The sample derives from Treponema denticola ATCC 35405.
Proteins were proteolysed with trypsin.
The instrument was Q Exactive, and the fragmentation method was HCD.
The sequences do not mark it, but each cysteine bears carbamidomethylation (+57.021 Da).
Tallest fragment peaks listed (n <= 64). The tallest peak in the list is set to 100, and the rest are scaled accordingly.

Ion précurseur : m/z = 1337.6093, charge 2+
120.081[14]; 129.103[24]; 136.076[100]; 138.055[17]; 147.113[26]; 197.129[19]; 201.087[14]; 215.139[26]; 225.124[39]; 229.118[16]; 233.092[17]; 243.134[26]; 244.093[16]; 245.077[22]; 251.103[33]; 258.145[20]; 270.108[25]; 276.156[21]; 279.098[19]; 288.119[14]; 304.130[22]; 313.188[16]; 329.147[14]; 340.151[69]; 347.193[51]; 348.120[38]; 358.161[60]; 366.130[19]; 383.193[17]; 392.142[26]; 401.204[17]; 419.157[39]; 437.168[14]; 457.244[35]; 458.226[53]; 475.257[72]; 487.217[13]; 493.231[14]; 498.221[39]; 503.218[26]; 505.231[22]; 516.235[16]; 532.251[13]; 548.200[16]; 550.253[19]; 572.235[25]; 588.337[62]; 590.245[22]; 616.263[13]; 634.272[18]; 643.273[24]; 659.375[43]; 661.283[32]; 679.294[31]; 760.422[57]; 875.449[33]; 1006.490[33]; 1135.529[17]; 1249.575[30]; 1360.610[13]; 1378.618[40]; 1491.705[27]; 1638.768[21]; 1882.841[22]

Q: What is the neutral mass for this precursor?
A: It is 2673.204 Da, since (m/z − 1.00728) × 2 gives that value.

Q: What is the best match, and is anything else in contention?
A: ELDYSAIDEFIENEMDTAIQAEK
Match probability: 99%

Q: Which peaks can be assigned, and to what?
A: 147.113 [y1] | 276.156 [y2] | 347.193 [y3] | 475.257 [y4] | 588.337 [y5] | 659.375 [y6] | 760.422 [y7] | 875.449 [y8] | 1006.490 [y9] | 1135.529 [y10] | 1249.575 [y11] | 1378.618 [y12] | 1491.705 [y13] | 1638.768 [y14] | 1882.841 [y16] | 243.134 [b2] | 358.161 [b3] | 679.294 [b6] | 129.103 [y1-H2O] | 258.145 [y2-H2O] | 457.244 [y4-H2O] | 458.226 [y4-NH3] | 1360.610 [y12-H2O] | 225.124 [b2-H2O] | 340.151 [b3-H2O] | 503.218 [b4-H2O] | 590.245 [b5-H2O] | 661.283 [b6-H2O] | 215.139 [a2] | 201.087 [int(AE)] | 229.118 [int(LD)] | 233.092 [int(YS-H2O)] | 244.093 [int(EN)] | 245.077 [int(DE)] | 251.103 [int(YS)] | 270.108 [int(DTA-H2O)] | 279.098 [int(DY)] | 288.119 [int(DTA)] | 313.188 [int(AIQ)] | 329.147 [int(QAE)] | 348.120 [int(DYS-H2O)] | 366.130 [int(DYS)] | 401.204 [int(DTAI)] | 419.157 [int(MDTA)] | 437.168 [int(DYSA)] | 505.231 [int(IDEF)] | 120.081 [imm. F] | 136.076 [imm. Y]

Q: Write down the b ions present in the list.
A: b2, b3 and b6.

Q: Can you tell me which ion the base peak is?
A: Assignment for m/z 136.076: imm. Y, i.e. the immonium ion of tyrosine.

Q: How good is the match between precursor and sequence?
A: The m/z should be 1337.6075 in theory, so the error is +1.4 ppm.